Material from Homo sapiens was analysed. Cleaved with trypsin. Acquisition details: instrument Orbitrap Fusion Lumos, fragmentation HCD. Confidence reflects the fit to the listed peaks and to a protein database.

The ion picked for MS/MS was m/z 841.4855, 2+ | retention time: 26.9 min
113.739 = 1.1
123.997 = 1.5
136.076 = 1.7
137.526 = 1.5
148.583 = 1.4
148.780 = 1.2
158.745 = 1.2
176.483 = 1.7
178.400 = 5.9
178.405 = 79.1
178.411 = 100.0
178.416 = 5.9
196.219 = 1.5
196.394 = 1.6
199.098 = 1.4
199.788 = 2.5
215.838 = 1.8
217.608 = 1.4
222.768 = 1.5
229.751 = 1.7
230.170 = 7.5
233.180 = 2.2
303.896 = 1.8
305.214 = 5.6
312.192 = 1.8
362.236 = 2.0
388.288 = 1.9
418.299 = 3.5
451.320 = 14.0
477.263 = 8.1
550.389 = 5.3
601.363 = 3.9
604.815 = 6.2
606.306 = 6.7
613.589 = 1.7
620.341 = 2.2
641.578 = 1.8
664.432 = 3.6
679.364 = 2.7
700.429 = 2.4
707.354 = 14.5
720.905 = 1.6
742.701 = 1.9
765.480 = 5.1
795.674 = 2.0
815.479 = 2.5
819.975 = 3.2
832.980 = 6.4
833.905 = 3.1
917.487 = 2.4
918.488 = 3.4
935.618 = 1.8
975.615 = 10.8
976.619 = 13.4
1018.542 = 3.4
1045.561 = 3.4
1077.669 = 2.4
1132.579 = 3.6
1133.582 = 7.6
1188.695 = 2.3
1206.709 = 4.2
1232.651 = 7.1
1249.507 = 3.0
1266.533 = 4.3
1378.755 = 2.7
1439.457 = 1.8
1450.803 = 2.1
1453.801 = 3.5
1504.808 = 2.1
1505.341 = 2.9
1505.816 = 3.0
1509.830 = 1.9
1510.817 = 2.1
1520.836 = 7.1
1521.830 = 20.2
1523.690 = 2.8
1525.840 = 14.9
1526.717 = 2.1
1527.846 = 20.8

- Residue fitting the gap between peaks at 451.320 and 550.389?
  The separation is 99.069, consistent with valine (V) at residue mass 99.068.

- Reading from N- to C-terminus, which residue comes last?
  Lysine (K)

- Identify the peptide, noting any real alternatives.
  * [+304.2071]-GDETPLTNVK[+304.2071] | very strong, 99%

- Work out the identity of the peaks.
  - 451.320: y1
- 550.389: y2
- 664.432: y3
- 765.480: y4
- 975.615: y6
- 362.236: b1
- 477.263: b2
- 606.306: b3
- 707.354: b4
- 917.487: b6
- 1018.542: b7
- 1132.579: b8
- 305.214: whole tag

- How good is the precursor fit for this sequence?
  Theory gives m/z 841.4844; the error is then +1.2 ppm.

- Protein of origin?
  Bromodomain-containing protein 8 (BRD8, Q9H0E9), residues 566 to 575.